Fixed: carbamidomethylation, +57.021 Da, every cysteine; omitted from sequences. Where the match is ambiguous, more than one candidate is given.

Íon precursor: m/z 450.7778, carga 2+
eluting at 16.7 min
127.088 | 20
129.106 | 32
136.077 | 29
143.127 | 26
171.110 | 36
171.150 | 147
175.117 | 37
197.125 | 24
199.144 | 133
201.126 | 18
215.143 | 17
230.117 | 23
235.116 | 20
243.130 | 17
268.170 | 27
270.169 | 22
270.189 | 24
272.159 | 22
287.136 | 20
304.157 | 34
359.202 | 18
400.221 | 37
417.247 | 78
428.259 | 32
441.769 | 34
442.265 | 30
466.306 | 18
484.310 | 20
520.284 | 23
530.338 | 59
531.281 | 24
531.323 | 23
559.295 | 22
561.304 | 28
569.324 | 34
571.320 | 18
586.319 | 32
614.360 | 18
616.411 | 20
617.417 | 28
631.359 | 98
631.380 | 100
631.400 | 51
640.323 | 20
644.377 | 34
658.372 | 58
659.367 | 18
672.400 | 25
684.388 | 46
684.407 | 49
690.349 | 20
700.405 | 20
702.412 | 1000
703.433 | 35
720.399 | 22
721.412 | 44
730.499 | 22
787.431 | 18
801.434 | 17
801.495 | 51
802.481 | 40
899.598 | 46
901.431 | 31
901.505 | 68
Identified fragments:
| m/z | ion |
|---|---|
| 175.117 | y1 +R |
| 304.157 | y2 +E |
| 417.247 | y3 +L |
| 530.338 | y4 +L |
| 631.380 | y5 +T |
| 702.412 | y6 +A |
| 801.495 | y7 +V |
| 199.144 | b2 +VV |
| 484.310 | b5 +ATL |
| 287.136 | y2-NH3 |
| 400.221 | y3-NH3 |
| 614.360 | y5-NH3 |
| 684.407 | y6-H2O |
| 466.306 | b5-H2O |
| 171.150 | a2 |
| 441.769 | parent-H2O++ |
| 442.265 | parent-NH3++ |
| 272.159 | internal VAT |
Top candidate: VVATLLER, 99%
Modifications: none
Calculated monoisotopic mass: 899.5440 Da
Precursor error: -3.3 ppm
Observed mass: 899.541 Da
Residues whose order the peaks leave open: none

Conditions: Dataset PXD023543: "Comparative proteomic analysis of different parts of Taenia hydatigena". Sample source (organism): Taenia hydatigena. Cyst parts ground in liquid nitrogen with protease inhibitors, centrifuged, filtered; SDS-PAGE, gel bands in-gel digested; nanoLC-MS/MS on LTQ Orbitrap Velos, DDA top 8, HCD; Mascot search against Taenia solium database, iBAQ label-free quantification. Peptides were generated by digestion with trypsin.